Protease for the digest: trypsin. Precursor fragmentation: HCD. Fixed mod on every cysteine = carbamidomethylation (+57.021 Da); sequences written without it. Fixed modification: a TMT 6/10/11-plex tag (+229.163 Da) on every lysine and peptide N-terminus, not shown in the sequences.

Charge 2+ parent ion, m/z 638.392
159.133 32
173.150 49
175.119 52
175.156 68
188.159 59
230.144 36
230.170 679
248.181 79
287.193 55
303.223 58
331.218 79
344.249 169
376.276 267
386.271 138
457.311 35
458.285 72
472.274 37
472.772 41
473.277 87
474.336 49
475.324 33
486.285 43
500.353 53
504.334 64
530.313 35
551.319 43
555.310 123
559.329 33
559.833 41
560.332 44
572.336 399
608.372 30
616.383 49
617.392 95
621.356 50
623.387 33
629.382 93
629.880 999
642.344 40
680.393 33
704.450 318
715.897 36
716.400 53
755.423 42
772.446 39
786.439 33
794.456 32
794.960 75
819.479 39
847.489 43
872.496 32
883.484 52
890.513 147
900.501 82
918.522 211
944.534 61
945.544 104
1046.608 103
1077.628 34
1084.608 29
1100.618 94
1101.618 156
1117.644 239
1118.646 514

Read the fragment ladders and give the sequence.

The precursor ion at m/z 638.392 carries charge 2+, so its neutral mass is 1274.769 Da.

From the C-terminus, the y series, with water plus one proton (19.018) as its origin:
y1 376.276: +357.258 = K(+229.16)
y2 504.334: +128.058 = Q
y4 704.450: +200.116 = tentatively L/I + S, or T + V, order unknown
y5 819.479: +115.029 = D
y6 890.513: +71.034 = A
How far from the last y ion to MH+? 385.26 = R with the terminal +229.16

b ladder, read from the N-terminal end, beginning with a proton (1.007):
b1 386.271: +385.264 = R with the terminal +229.16
b2 457.311: +71.040 = A
b3 572.336: +115.025 = D
b5 772.446: +200.110 = tentatively L/I + S, or T + V, order unknown
b6 900.501: +128.055 = Q
The last b ion falls 357.27 short of MH+ minus water, which corresponds to K(+229.16)

Together the steps give RAD(200.110 Da)QK, with each open stretch written as its mass.

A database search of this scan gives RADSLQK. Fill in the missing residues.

- SL: calculated 200.116, observed 200.110
Its calculated mass is 1274.771 Da, and the precursor gives 1274.769.

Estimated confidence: 95%
Peak assignments: 230.170 -> intact tag | 376.276 -> y1 | 386.271 -> b1 | 457.311 -> b2 | 504.334 -> y2 | 555.310 -> b3-NH3 | 572.336 -> b3 | 629.382 -> prec-H2O++ | 629.880 -> prec-NH3++ | 642.344 -> b4-NH3 | 704.450 -> y4 | 755.423 -> b5-NH3 | 772.446 -> b5 | 819.479 -> y5 | 872.496 -> y6-H2O | 883.484 -> b6-NH3 | 890.513 -> y6 | 900.501 -> b6